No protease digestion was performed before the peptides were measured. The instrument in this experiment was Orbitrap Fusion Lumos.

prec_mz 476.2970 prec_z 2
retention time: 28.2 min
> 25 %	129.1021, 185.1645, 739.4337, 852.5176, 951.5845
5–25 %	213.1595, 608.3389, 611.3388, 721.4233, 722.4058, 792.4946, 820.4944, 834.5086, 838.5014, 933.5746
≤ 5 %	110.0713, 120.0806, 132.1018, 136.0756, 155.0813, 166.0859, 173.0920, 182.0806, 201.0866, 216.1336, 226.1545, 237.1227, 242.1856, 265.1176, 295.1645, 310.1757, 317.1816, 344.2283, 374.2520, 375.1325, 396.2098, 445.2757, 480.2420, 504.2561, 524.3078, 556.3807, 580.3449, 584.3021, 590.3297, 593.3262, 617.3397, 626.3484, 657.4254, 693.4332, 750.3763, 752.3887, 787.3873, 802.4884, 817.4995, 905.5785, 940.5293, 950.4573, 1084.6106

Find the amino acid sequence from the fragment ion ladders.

The precursor at m/z 476.2970, charge 2+, has a neutral mass of 950.579 Da.

Starting from water plus a proton (19.018), the y series reads from the C-terminus:
y1 132.1018: +113.0840 = L/I
y2 295.1645: +163.0627 = Y
y3 396.2098: +101.0453 = T
y4 524.3078: +128.0980 = K
y5 611.3388: +87.0310 = S
y6 739.4337: +128.0949 = K
y7 852.5176: +113.0839 = L/I
From the last y ion to the whole peptide (MH+): 99.07 = V

We read the b series from the N-terminus, starting from a proton (1.007):
b2 213.1595: +212.1522 = perhaps L/I + V (order unknown)
b? 556.3807: +343.2212 = a gap, left open
b? 657.4254: +101.0447 = T
b? 820.4944: +163.0690 = Y
Delta mass, final b ion to full peptide (MH+ minus water): 113.08 = L/I

We match the spectrum to VLKSKTYL, calculated mass 950.580 Da. The steps do not tell L from I, so the letters chosen there are not shown by the ladders.

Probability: 99%
What each peak is: 132.10 is y1, 136.08 is imm. Y, 185.16 is a2, 213.16 is b2, 216.13 is internal KS, 237.12 is internal TY-CO, 242.19 is internal LK, 265.12 is internal TY, 295.16 is y2, 317.18 is internal SKT, 344.23 is internal KSK, 396.21 is y3, 445.28 is internal KSKT, 480.24 is internal SKTY, 524.31 is y4, 556.38 is b5, 593.33 is y5-H2O, 611.34 is y5, 657.43 is b6, 721.42 is y6-H2O, 722.41 is y6-NH3, 739.43 is y6, 792.49 is a7, 802.49 is b7-H2O, 820.49 is b7, 834.51 is y7-H2O, 852.52 is y7, 951.58 is parent